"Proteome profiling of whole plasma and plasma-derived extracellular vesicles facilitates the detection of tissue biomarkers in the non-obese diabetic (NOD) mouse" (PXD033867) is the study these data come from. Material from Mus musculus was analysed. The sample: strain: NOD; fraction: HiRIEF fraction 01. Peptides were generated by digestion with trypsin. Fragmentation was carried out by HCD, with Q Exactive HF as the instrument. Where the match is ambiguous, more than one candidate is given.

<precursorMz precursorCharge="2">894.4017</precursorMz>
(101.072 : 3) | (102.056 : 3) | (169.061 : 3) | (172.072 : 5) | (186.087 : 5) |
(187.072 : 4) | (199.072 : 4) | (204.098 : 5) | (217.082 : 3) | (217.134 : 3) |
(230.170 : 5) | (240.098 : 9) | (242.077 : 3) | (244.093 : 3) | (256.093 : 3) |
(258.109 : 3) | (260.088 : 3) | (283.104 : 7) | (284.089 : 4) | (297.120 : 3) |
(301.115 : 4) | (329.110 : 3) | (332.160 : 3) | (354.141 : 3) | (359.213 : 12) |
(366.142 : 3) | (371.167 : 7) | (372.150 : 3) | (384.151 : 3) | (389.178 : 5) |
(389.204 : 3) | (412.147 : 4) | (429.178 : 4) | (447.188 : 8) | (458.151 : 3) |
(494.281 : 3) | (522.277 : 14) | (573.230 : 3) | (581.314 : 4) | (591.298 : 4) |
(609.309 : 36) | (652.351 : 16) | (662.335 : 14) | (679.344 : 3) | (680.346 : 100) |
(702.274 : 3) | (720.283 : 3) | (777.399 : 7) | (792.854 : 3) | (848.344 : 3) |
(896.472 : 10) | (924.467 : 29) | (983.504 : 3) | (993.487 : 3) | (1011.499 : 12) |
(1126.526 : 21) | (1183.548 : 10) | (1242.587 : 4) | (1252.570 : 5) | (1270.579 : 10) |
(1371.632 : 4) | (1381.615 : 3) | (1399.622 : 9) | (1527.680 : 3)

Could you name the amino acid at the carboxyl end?
Alanine, written A.

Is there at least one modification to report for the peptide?
Yes, it bears a TMT 6/10/11-plex tag on the N-terminus.

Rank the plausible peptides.
[TMT6plex]-EYSAPFSDGSEQGNA
Reliability: confident

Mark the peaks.
101.072: imm Q; 102.056: imm E; 172.072: int. GN; 186.087: y2-H2O; 187.072: y2-NH3; 199.072: int. SE-H2O; 204.098: y2; 217.082: int. SE; 230.170: intact tag; 240.098: int. EQ-H2O; 242.077: int. SDG-H2O; 244.093: y3-NH3; 258.109: int. EQ; 260.088: int. SDG; 332.160: int. PFS; 359.213: b1; 371.167: y4-H2O; 372.150: y4-NH3; 389.178: y4; 447.188: int. PFSD; 494.281: a2; 522.277: b2; 581.314: a3; 591.298: b3-H2O; 609.309: b3; 652.351: a4; 662.335: b4-H2O; 680.346: b4; 777.399: b5; 896.472: a6; 924.467: b6; 983.504: a7; 993.487: b7-H2O; 1011.499: b7; 1126.526: b8; 1183.548: b9; 1242.587: a10; 1252.570: b10-H2O; 1270.579: b10; 1371.632: a11; 1381.615: b11-H2O; 1399.622: b11; 1527.680: b12

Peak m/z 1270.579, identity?
For m/z 1270.579, the assignment is b10: the first 10 residues (EYSAPFSDGS), charge 1+.